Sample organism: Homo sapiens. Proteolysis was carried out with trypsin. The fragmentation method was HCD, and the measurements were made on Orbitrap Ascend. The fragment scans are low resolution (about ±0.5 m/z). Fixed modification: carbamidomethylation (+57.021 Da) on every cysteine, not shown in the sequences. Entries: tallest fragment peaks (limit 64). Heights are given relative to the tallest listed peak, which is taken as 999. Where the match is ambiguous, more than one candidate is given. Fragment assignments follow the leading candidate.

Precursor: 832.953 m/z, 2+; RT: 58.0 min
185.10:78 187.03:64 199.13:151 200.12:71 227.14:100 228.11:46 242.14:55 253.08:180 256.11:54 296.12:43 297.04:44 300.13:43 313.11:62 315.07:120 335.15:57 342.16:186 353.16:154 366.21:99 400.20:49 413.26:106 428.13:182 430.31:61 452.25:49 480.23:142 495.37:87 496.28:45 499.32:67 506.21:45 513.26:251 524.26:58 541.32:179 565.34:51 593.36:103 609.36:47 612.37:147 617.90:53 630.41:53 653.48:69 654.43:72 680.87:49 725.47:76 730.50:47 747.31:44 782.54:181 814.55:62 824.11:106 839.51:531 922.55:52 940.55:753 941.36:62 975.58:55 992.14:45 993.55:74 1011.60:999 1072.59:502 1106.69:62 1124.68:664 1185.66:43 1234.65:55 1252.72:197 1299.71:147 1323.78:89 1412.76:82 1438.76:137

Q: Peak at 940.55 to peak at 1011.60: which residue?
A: The gap equals 71.05 and corresponds to alanine (A), which has a residue mass of 71.04.

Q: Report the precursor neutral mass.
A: In daltons, 1663.891, from (m/z − 1.00728) × 2.

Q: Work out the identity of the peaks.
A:
- y(1) +R(+10.01), 185.10
- y(2) +A, 256.11
- y(3) +P, 353.16
- y(4) +C, 513.26
- y(5) +V, 612.37
- y(7) +GL, 782.54
- y(8) +G, 839.51
- y(9) +T, 940.55
- y(10) +A, 1011.60
- y(10)^2, 506.21
- y(11) +L, 1124.68
- y(12) +Q, 1252.72
- y(13) +A, 1323.78
- y(14) +D, 1438.76
- b(2) +LL, 227.14
- b(3) +D, 342.16
- b(4) +A, 413.26
- b(5) +Q, 541.32
- b(6) +L, 654.43
- y(3)-H2O, 335.15
- y(4)-H2O, 495.37
- y(10)-H2O, 993.55
- y(11)-H2O, 1106.69
- y(12)-H2O, 1234.65
- y(12)-H2O^2, 617.90
- b(5)-NH3, 524.26
- a(2), 199.13
- p-H2O^2, 824.11
- y(9) M+1, 941.36

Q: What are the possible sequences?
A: LLDAQLATGGLVCPAR(+10.01) (confident)